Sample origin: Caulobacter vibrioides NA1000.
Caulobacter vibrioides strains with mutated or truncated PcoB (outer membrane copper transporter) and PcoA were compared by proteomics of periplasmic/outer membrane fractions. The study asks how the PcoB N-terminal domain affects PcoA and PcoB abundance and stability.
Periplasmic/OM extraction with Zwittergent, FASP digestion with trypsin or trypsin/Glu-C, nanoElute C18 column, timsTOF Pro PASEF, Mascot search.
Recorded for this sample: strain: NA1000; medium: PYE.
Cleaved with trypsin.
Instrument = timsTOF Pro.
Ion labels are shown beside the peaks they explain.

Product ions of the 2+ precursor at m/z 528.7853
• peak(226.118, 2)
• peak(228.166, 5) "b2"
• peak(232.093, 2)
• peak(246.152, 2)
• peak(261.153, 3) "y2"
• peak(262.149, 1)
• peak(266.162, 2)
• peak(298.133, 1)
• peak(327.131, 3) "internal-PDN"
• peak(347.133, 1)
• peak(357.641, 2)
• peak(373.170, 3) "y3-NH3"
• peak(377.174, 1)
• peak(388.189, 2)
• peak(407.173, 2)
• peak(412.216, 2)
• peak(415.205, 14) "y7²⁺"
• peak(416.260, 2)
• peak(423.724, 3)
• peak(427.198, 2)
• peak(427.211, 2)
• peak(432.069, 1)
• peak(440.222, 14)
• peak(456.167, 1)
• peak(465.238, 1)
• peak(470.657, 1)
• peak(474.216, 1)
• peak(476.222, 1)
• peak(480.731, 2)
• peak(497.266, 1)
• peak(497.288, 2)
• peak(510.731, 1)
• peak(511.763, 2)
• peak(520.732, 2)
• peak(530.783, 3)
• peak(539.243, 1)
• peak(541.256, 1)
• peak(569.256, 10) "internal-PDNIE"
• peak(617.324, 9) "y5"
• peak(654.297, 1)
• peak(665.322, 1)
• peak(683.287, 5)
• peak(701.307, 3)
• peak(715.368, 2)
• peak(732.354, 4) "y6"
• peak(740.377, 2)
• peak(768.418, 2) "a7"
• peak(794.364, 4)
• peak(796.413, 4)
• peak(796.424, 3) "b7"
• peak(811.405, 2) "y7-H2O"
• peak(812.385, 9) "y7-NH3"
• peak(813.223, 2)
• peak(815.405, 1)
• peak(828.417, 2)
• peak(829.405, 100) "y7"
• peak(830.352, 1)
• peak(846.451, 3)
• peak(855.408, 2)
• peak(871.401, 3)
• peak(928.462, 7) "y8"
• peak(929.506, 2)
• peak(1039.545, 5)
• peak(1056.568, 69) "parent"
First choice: KVPDNIENK 0.99
Modifications: none
Formula: C45H77N13O16
Calculated mass: 1055.5611 Da
Bond coverage: 5 of 8
Neutral mass: 1055.556 Da